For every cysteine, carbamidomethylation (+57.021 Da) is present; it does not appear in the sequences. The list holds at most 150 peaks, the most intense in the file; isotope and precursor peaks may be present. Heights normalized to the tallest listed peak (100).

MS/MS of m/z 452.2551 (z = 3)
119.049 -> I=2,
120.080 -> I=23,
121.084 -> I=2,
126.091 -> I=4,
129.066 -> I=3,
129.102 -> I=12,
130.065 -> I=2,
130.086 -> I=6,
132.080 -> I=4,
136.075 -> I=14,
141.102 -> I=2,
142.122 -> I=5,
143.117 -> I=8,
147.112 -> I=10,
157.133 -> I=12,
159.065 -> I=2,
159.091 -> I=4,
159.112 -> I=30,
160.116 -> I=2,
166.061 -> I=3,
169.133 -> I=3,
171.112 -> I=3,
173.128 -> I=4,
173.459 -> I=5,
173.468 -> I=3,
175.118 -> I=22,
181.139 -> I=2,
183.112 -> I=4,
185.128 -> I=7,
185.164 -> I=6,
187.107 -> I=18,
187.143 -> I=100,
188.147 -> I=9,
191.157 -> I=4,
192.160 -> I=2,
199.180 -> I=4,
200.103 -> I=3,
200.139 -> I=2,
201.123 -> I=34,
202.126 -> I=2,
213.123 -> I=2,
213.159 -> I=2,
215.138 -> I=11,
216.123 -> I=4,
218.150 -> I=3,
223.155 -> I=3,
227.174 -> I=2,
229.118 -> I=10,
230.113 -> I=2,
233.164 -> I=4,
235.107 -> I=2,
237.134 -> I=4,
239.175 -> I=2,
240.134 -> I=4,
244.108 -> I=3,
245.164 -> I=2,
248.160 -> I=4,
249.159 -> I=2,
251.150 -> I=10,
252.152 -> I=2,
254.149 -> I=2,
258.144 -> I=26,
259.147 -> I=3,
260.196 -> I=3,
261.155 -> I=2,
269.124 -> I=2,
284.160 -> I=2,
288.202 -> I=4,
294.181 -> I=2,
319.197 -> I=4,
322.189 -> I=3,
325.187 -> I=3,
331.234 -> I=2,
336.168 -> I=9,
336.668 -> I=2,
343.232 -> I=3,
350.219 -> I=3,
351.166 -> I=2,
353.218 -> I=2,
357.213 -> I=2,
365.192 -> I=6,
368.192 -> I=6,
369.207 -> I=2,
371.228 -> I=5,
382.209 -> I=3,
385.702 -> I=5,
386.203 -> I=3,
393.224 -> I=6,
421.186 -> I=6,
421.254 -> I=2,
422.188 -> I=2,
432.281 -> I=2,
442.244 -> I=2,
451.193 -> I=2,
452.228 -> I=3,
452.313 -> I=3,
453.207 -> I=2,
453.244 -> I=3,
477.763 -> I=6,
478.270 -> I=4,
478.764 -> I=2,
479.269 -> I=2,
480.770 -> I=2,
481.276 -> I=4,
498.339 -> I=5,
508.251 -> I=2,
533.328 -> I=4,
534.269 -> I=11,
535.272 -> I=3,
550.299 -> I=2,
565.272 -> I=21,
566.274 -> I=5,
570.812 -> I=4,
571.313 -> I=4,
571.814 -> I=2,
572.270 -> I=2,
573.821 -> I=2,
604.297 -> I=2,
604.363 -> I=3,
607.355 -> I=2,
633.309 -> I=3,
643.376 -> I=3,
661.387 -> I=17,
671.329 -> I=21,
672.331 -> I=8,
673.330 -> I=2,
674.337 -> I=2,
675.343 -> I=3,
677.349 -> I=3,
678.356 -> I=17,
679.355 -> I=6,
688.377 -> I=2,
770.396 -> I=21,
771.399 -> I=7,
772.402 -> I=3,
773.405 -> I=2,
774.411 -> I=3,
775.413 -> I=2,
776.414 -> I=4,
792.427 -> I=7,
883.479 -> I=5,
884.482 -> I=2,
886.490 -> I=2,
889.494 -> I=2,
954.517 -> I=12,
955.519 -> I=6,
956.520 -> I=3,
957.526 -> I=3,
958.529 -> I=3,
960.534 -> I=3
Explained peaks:
y1 +R	175.12
y3 +MD	421.19
y4 +I	534.27
y5 +H	671.33
y5^2	336.17
y6 +V	770.40
y6^2	385.70
y7 +I	883.48
y7^2	442.24
y8 +A	954.52
y8^2	477.76
y10^2 +SV	570.81
b2 +TI	215.14
b3-H2O	284.16
a2	187.14
internal-SVA-H2O	240.13
internal-SVA	258.14
internal-IVH	350.22
internal-ISVA	371.23
internal-AIVH	421.25
a2 isotope	188.15
internal-SVA isotope	259.15
y5^2 isotope	336.67
y6^2 isotope	386.20
y3 isotope	422.19
y4 isotope	535.27
y10^2 isotope	571.31
y10^2 2nd isotope	571.81
y5 isotope	672.33
y5 2nd isotope	673.33
y6 isotope	771.40
y6 2nd isotope	772.40
y6 3rd isotope	773.41
y7 isotope	884.48
y8 isotope	955.52
y8 2nd isotope	956.52
y8 3rd isotope	957.53
Hits:
1) TISVAIVHIMDR, very high, 99%
Formula: C59H103N17O17S
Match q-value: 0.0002
Measured neutral mass: 1353.743 Da

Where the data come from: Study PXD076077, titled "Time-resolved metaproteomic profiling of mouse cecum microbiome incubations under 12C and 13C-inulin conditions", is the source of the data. Cleaved with trypsin. The measurements used Orbitrap Fusion as the mass spectrometer and HCD for fragmentation.